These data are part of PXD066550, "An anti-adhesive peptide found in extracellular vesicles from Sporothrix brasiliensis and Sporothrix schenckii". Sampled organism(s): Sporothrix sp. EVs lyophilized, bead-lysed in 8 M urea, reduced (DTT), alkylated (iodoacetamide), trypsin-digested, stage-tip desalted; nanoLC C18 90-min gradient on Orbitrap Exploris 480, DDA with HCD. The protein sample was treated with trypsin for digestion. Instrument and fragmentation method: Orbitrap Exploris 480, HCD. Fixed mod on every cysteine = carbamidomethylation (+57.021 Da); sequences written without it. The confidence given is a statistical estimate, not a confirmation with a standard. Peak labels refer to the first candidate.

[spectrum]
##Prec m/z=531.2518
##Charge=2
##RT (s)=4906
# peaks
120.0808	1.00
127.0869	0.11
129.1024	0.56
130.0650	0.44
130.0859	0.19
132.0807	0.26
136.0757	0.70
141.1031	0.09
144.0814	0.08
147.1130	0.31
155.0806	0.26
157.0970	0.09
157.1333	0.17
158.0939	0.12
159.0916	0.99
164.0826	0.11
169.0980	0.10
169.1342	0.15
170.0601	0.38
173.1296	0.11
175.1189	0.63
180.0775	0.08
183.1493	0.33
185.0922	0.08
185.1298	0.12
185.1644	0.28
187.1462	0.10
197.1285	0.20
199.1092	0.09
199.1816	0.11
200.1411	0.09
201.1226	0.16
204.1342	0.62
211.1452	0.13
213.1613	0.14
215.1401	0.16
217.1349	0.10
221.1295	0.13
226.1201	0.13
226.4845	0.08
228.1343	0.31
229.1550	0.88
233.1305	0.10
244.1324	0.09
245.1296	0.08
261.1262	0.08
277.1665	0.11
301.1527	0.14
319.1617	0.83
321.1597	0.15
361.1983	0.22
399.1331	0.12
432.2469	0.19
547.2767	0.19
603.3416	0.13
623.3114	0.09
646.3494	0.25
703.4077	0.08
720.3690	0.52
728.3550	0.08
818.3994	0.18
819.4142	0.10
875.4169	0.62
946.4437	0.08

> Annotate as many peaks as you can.
175.12 [y1+], 361.20 [y2+], 547.28 [y3+], 646.35 [y4+], 818.40 [y6+], 875.42 [y7+], 158.09 [y1-NH3+], 159.09 [immonium W]

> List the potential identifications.
WGGDVWWR
Match confidence: 0.99
Close rivals: none

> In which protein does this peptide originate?
Holocytochrome c-type synthase (CYC3, A0ABP0CLK3, Sporothrix eucalyptigena), residues 323 to 330 (not unique: other genes encoding it, 1).

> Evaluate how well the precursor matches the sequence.
Calculated m/z: 531.2512; error: +1.1 ppm.

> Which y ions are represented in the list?
y1, y2, y3, y4, y6 and y7.